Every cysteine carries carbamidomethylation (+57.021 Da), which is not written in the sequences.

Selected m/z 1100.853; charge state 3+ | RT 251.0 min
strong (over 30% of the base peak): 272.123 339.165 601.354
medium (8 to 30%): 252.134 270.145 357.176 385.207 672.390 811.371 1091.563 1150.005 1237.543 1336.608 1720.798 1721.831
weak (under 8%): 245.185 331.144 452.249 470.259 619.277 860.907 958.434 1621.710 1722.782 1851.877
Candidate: DGVIPAAQIHQCEMAVMADNFACVAPTASLI [0.90]
PTMs: only the fixed ones
Chemical formula: C141H226N38O45S4
Matched intensity: 67%
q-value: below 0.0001
Source protein: Hydrolase, isochorismatase family (PP_1826, Q88LV1)
Organism: Pseudomonas putida
Residues whose order the peaks leave open: D1-V3, P5-A15, M17-F21, A22-V24, P26-S29
Peak labels: 245.185 [y2], 601.354 [y6], 672.390 [y7], 272.123 [b3], 385.207 [b4], 811.371 [b15++], 1720.798 [b16], 860.907 [b16++], 1150.005 [b21++], 252.134 [internal APT-H2O], 270.145 [internal APT], 331.144 [internal ACV], 357.176 [internal PTAS], 470.259 [internal PTASL]

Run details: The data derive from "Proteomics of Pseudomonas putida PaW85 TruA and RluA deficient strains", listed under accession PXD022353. The specimen is from Pseudomonas putida KT2440. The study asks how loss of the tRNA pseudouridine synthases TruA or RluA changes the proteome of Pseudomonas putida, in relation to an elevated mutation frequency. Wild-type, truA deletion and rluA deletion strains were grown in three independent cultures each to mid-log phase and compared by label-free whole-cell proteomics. Conditions of this sample: strain: PaW85 (KT2440 isogenic); material: whole cells; genotype: truA deletion; medium: M9 glucose + casamino acids; time: mid-log phase. For digestion, trypsin was used. Instrument of acquisition: LTQ Orbitrap XL.